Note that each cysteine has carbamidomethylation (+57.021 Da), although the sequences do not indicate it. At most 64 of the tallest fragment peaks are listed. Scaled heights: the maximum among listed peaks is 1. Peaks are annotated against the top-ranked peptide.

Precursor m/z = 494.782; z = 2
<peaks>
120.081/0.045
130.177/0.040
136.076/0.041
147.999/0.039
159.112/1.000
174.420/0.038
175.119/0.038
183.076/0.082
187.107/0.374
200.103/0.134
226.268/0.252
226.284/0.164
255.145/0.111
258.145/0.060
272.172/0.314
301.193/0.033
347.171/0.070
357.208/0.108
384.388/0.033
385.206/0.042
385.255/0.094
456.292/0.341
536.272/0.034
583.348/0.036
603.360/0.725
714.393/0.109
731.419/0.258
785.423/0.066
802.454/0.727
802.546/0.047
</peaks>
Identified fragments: 175.119 y1, 272.172 y2, 385.255 y3, 456.292 y4, 603.360 y5, 731.419 y6, 802.454 y7, 187.107 b2, 258.145 b3, 255.145 y2-NH3, 714.393 y6-NH3, 785.423 y7-NH3, 159.112 a2, 200.103 int AQ, 347.171 int AQF, 120.081 immonium F
ID: SVAQFAIPR, high, 99%
Mods: none | Molecular formula: C45H73N13O12 | Theoretical neutral mass: 987.5502 Da | Matched intensity: 82% | Neutral mass: 987.549 Da

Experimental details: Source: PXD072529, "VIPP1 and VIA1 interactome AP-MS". Organisms in this study: Synechocystis sp. PCC 6803 and Chlamydomonas reinhardtii. Conditions of this sample: extract: co-immunoprecipitation eluate, in-gel trypsin digest. Digestion protease: trypsin. Method used for fragmentation: HCD.